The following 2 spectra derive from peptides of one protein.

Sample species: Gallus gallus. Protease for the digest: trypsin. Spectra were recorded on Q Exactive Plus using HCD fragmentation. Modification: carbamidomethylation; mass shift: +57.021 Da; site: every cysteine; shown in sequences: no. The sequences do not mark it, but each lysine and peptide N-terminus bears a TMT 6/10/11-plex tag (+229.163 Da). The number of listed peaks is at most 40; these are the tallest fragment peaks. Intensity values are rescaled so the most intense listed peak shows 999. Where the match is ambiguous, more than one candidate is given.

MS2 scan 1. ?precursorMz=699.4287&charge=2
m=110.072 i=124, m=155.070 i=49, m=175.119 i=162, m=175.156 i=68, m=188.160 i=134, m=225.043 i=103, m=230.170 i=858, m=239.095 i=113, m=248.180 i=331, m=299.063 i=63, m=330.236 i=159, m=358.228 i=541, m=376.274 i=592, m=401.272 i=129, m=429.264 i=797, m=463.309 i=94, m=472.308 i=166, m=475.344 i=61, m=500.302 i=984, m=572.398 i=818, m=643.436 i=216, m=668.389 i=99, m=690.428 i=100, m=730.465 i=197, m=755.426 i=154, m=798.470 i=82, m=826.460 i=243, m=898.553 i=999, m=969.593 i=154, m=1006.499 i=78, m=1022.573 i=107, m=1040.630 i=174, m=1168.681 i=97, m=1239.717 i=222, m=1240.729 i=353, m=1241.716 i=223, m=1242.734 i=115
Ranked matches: {"QAAPASAPVK": 0.99}
Peak assignments: 376.274 = y1; 475.344 = y2; 572.398 = y3; 643.436 = y4; 730.465 = y5; 898.553 = y7; 969.593 = y8; 1040.630 = y9; 358.228 = b1; 429.264 = b2; 500.302 = b3; 668.389 = b5; 755.426 = b6; 826.460 = b7; 1022.573 = b9; 330.236 = a1; 401.272 = a2; 472.308 = a3; 798.470 = a7; 690.428 = parent-H2O++; 230.170 = tag ion

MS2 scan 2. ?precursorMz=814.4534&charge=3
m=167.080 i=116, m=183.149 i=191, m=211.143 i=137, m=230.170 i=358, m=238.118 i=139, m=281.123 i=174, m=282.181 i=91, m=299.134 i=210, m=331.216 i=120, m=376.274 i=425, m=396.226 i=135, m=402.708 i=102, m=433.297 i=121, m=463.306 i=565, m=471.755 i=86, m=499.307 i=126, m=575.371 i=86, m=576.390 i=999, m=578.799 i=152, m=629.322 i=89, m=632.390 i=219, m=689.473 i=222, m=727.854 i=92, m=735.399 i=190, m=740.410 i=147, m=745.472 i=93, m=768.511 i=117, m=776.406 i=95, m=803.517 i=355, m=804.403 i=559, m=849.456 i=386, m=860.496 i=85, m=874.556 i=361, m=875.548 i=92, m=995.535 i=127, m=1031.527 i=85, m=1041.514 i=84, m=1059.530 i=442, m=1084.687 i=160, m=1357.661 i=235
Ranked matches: {"TPAM[Oxidation]GTPSAPSNPLANILSK": 0.99}
Peak assignments: 376.274 = y1; 463.306 = y2; 576.390 = y3; 689.473 = y4; 803.517 = y5; 874.556 = y6; 1084.687 = y8; 331.216 = b1; 499.307 = b3; 804.403 = b6; 1059.530 = b9; 1357.661 = b12; 740.410 = b6-CH4SO; 995.535 = b9-CH4SO; 1041.514 = b9-H2O; 183.149 = internal PL-CO; 211.143 = internal PL; 281.123 = internal PSN-H2O; 282.181 = internal PLA; 299.134 = internal PSN; 230.170 = tag ion

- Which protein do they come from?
  Regulation of nuclear pre-mRNA domain-containing protein 2 (RPRD2, A0A8V1ADY4).

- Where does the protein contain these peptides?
  QAAPASAPVK (393-402), TPAMGTPSAPSNPLANILSK (499-518).

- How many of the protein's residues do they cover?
  Sequence coverage: 30/1450 residues, 2%.